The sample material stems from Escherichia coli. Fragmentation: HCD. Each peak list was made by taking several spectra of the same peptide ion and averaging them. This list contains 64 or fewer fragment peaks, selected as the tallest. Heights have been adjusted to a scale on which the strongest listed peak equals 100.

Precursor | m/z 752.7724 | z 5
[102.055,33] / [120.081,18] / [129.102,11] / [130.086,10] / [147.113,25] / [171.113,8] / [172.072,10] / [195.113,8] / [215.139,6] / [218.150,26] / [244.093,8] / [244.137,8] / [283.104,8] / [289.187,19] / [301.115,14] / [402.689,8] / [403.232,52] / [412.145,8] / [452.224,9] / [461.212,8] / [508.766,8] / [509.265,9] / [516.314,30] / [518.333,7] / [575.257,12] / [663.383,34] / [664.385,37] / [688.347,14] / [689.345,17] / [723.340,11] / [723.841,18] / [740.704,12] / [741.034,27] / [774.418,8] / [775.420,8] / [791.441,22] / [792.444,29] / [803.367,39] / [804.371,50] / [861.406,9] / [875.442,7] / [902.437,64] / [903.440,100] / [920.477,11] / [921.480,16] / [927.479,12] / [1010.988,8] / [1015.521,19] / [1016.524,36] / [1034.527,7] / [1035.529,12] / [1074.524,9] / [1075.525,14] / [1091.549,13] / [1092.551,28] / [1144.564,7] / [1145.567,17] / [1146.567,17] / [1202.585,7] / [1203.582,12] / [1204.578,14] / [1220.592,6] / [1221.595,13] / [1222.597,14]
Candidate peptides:
1) IHELEGLM[+15.9949]M[+15.9949]QHAQNLEFEEAAQIRDQLHQLR	60%
2) none of these	40%
Fragment assignments:
m/z 102.055: E immonium
m/z 120.081: F immonium
m/z 461.212: b_8-H2O 2+
m/z 774.418: b_7-H2O
m/z 792.444: b_7
m/z 861.406: b_22 3+
m/z 921.480: b_8-H2O
m/z 927.479: y_15 2+